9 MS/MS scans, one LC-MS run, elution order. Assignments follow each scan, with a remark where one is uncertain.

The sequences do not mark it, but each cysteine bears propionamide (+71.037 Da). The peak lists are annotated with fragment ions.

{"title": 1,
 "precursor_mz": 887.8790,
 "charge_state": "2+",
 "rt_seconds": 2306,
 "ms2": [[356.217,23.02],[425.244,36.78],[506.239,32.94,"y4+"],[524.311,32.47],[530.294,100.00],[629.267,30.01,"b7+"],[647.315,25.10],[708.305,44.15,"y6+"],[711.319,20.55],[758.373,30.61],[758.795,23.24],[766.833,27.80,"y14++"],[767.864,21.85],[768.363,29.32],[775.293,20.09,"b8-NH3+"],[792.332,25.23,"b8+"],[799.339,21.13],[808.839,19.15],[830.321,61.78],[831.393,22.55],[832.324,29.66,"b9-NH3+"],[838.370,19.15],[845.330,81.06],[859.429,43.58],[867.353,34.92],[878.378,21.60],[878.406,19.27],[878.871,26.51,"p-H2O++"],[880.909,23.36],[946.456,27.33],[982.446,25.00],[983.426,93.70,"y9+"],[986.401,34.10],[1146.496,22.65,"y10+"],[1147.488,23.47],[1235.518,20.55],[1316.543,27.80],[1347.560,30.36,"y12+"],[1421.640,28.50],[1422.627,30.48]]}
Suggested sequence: GNAGQSNYGFAN(+0.98)SAMER [0.85]
Elemental formula: C72H107N23O28S

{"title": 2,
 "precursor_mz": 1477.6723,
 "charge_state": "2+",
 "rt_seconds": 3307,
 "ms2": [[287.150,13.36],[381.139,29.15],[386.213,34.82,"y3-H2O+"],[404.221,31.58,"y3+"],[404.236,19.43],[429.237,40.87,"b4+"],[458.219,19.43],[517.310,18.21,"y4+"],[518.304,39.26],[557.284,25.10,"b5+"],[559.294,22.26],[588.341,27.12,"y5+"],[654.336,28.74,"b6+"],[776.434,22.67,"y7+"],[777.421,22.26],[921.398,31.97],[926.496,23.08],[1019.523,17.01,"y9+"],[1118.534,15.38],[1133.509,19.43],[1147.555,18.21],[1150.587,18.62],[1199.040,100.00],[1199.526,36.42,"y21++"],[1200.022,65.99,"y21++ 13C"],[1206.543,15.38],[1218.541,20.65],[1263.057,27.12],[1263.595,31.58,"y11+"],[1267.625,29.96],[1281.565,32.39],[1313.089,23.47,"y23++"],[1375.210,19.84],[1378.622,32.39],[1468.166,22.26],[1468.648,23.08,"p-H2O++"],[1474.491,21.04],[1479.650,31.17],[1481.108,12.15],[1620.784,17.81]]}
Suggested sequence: VTEVQPGDQYSMEVQDEN(+0.98)QTSAITQR [0.40] or VTEVQPGDQYSMEVQDENQ(+0.98)TSAITQR [0.25] or VTEVQPGDQYSMEVQDENQTSAITQR picked at isotope +1 [0.05]

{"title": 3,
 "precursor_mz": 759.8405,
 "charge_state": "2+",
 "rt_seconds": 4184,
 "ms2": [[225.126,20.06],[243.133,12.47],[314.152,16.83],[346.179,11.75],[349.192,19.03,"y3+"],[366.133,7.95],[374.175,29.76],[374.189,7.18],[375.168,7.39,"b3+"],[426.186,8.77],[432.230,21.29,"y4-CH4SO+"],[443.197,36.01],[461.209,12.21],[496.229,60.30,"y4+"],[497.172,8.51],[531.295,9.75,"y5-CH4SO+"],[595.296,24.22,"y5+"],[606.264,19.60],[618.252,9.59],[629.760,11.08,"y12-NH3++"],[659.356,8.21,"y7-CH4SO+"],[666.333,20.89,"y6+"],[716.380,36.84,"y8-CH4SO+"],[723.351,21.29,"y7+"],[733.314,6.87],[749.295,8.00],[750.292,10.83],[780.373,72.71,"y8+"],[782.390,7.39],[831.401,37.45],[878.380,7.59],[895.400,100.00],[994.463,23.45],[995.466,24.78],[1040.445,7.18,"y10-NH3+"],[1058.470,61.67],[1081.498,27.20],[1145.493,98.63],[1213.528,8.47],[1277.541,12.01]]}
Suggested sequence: (+43.01)-SIMSYNGGAVM(+15.99)AMK [0.75] or (+43.01)-SIMSYNGGAVMAM(+15.99)K [0.10]

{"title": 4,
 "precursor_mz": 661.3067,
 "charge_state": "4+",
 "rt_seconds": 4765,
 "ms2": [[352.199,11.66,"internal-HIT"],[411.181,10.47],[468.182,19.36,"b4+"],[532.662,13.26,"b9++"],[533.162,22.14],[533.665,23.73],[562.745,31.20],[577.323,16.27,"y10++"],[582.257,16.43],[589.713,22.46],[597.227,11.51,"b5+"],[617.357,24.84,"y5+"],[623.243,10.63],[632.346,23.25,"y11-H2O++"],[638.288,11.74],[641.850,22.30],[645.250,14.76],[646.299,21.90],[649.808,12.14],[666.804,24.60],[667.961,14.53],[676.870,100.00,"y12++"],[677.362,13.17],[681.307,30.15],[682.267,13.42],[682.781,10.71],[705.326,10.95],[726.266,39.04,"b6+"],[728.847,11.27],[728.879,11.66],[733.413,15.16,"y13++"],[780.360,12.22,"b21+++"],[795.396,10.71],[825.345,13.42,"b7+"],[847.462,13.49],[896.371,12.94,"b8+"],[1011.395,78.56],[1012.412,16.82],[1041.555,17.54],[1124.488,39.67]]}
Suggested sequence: SNHEEEVADLLAQIQASHITVER plus an iron(III) ion in place of three protons (+52.911 Da), site not determined [0.90]

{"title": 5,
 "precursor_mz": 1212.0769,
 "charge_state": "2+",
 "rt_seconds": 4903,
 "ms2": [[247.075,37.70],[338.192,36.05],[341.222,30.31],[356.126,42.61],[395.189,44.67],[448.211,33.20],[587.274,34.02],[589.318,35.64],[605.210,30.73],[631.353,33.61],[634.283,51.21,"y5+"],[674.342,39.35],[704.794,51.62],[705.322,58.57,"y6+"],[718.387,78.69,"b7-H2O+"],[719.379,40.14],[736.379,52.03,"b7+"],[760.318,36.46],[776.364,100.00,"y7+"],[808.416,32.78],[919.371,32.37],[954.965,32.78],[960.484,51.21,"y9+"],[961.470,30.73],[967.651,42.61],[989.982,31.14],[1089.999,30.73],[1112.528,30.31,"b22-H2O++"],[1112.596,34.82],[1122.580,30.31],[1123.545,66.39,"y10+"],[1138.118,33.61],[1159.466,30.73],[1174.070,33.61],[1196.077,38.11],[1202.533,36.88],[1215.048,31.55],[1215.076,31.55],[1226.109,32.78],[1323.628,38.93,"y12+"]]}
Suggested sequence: VFTSSTISGGYAEYALAADHTVY [0.90]
Elemental formula: C110H159N25O37

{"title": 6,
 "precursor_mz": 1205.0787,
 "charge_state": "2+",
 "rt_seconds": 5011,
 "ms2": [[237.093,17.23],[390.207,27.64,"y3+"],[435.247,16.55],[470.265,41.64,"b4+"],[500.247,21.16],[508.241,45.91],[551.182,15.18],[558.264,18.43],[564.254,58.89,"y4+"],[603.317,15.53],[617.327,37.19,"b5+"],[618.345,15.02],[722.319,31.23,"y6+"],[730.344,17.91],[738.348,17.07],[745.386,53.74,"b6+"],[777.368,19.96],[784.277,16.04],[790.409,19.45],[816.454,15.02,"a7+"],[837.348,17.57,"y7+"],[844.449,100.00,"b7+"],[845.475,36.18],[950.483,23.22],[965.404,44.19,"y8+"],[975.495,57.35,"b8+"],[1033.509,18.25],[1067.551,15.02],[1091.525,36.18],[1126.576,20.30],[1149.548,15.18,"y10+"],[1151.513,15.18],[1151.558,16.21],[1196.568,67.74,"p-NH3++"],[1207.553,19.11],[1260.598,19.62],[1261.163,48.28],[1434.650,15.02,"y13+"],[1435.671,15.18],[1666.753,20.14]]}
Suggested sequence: VEQLFQVMN(+0.98)GILAQDSACSQR [0.85]
Elemental formula: C101H165N29O35S2

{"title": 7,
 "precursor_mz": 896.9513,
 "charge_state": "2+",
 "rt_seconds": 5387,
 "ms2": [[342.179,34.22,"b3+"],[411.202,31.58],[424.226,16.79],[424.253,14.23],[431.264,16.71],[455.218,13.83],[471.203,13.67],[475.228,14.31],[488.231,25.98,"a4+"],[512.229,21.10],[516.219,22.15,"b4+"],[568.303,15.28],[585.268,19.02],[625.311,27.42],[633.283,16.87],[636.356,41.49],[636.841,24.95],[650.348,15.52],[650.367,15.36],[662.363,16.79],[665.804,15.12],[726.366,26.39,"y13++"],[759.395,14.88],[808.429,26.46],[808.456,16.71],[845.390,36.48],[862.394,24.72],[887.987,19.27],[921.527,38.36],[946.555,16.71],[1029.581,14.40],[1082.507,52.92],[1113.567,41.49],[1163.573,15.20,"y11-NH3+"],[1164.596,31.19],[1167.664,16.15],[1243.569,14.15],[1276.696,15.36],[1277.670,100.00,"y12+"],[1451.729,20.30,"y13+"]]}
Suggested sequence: NNLCPSGSN(+0.98)IISNLFK [0.20] or NNLCPSGSNIISN(+0.98)LFK [0.15]

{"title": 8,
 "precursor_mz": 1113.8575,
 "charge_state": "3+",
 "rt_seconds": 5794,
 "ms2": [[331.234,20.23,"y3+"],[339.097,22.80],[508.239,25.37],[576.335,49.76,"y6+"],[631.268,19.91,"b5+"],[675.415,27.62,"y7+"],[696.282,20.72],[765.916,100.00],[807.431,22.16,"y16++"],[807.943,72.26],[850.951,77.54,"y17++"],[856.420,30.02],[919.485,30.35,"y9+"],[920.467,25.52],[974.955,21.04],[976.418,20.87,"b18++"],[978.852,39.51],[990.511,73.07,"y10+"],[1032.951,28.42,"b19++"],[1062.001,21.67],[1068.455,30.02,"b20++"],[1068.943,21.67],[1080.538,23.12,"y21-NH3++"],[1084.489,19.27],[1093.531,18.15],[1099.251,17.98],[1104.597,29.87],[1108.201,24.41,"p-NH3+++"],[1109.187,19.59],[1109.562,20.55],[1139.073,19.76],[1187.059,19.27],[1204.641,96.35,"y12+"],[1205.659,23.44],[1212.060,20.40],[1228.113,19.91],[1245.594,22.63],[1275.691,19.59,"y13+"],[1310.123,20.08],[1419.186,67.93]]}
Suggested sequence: HLS(+79.97)NVSSTGSIDM(+15.99)VDSPQLATLADEVSASLAK [0.30] or HLSNVSSTGSIDM(+15.99)VDS(+79.97)PQLATLADEVSASLAK [0.20] or HLSNVS(+79.97)STGSIDM(+15.99)VDSPQLATLADEVSASLAK [0.15] or HLSNVSS(+79.97)TGSIDM(+15.99)VDSPQLATLADEVSASLAK [0.10]

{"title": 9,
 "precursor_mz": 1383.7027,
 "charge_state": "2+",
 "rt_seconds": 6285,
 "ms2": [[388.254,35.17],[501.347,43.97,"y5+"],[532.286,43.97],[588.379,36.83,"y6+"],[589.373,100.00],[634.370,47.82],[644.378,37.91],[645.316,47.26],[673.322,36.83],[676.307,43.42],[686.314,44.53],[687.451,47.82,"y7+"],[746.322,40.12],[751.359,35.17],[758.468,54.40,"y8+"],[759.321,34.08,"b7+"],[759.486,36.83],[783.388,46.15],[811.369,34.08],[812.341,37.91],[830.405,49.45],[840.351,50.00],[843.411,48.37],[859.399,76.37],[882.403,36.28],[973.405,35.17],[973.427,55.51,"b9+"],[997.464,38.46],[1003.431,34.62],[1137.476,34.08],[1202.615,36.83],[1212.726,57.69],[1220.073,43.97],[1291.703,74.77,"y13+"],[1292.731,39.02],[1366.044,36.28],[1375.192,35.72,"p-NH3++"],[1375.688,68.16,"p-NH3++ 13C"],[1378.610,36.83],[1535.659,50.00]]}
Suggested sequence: AGWSLEDVDIFEIN(+0.98)EAFAAVSAAIVK [0.65]

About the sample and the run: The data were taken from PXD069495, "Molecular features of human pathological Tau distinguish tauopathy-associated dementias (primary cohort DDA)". The material is from Homo sapiens. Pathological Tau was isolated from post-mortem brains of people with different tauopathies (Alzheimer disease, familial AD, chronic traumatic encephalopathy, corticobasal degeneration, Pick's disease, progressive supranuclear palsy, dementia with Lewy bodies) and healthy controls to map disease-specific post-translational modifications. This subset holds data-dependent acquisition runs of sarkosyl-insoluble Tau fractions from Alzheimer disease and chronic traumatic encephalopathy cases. Sample conditions: material: cerebral cortex; clinical group: chronic traumatic encephalopathy; extract: sarkosyl-insoluble fraction. The protein sample was treated with trypsin for digestion. Tandem mass spectra were obtained on timsTOF Pro.